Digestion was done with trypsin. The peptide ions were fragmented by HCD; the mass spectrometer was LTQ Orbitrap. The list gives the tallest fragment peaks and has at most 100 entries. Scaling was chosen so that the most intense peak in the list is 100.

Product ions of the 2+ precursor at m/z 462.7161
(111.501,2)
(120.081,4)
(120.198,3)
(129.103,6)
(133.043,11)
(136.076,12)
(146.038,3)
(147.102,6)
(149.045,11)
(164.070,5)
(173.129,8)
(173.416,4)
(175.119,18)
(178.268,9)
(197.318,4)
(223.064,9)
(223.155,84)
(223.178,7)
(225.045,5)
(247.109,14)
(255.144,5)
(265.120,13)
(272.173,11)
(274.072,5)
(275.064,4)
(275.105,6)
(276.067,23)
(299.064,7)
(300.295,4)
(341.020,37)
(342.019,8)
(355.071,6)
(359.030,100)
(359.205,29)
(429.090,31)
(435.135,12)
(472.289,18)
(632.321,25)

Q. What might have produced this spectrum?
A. EYC(cam)LSPR
How sure: firm, 99%

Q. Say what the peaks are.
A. 359.205 -> y3, 632.321 -> y5, 472.289 -> y4, 175.119 -> y1, 265.120 -> a2, 435.135 -> b3-H2O, 136.076 -> immonium Y, 133.043 -> immonium C(cam), 272.173 -> y2, 275.105 -> b2-H2O, 255.144 -> y2-NH3

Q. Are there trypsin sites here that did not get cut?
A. Zero.